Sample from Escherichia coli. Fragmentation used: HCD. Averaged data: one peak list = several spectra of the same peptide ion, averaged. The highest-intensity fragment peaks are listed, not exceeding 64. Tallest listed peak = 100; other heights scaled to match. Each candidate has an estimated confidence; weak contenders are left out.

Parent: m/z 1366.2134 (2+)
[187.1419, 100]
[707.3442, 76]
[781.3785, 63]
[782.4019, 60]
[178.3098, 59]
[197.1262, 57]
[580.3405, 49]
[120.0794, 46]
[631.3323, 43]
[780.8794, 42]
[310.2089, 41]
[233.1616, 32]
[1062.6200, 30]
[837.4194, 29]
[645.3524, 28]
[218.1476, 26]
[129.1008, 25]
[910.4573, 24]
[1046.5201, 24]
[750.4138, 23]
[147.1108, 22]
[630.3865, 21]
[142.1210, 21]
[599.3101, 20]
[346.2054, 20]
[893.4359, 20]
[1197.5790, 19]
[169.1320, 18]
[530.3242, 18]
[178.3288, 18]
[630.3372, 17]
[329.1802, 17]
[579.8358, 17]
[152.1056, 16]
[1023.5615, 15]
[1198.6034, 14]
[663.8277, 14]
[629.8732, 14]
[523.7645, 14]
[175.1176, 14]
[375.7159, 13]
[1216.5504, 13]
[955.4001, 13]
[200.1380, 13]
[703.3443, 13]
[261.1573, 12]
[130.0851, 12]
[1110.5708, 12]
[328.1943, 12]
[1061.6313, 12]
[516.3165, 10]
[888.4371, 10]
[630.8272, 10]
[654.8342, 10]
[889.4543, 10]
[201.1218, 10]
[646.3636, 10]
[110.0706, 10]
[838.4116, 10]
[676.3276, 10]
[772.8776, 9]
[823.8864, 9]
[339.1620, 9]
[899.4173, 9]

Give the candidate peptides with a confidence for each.
1) C[+57.0215]GGKATLRLTLFSESSLQHDAIQAK - very strong, 99%

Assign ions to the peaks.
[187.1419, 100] [none]
[707.3442, 76] [y13++]
[781.3785, 63] [y14++ iso1]
[782.4019, 60] [y7]
[178.3098, 59] [none]
[197.1262, 57] [none]
[580.3405, 49] [none]
[120.0794, 46] [imm. F]
[631.3323, 43] [none]
[780.8794, 42] [y14++]
[310.2089, 41] [none]
[233.1616, 32] [none]
[1062.6200, 30] [none]
[837.4194, 29] [y15++]
[645.3524, 28] [y6]
[218.1476, 26] [y2]
[129.1008, 25] [y1-H2O]
[910.4573, 24] [y8]
[1046.5201, 24] [none]
[750.4138, 23] [none]
[147.1108, 22] [y1]
[630.3865, 21] [none]
[142.1210, 21] [none]
[599.3101, 20] [none]
[346.2054, 20] [y3]
[893.4359, 20] [y8-NH3]
[1197.5790, 19] [none]
[169.1320, 18] [none]
[530.3242, 18] [y5]
[178.3288, 18] [none]
[630.3372, 17] [none]
[329.1802, 17] [y3-NH3]
[579.8358, 17] [none]
[152.1056, 16] [none]
[1023.5615, 15] [y9]
[1198.6034, 14] [none]
[663.8277, 14] [y12++]
[629.8732, 14] [none]
[523.7645, 14] [none]
[175.1176, 14] [none]
[375.7159, 13] [none]
[1216.5504, 13] [none]
[955.4001, 13] [none]
[200.1380, 13] [y2-H2O]
[703.3443, 13] [none]
[261.1573, 12] [none]
[130.0851, 12] [y1-NH3]
[1110.5708, 12] [y10]
[328.1943, 12] [y3-H2O]
[1061.6313, 12] [none]
[516.3165, 10] [none]
[888.4371, 10] [none]
[630.8272, 10] [none]
[654.8342, 10] [y12-H2O++]
[889.4543, 10] [none]
[201.1218, 10] [y2-NH3]
[646.3636, 10] [y6 iso1]
[110.0706, 10] [imm. H]
[838.4116, 10] [none]
[676.3276, 10] [none]
[772.8776, 9] [none]
[823.8864, 9] [none]
[339.1620, 9] [none]
[899.4173, 9] [none]

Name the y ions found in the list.
y1, y2, y3, y5, y6, y7, y8, y9, y10, y12, y13, y14 and y15.

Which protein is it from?
Isochorismate synthase MenF (menF, P38051), residues 117 to 141.

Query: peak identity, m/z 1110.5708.
The identity of the m/z 1110.5708 peak is y10: the last 10 residues (SLQHDAIQAK), charge 1+.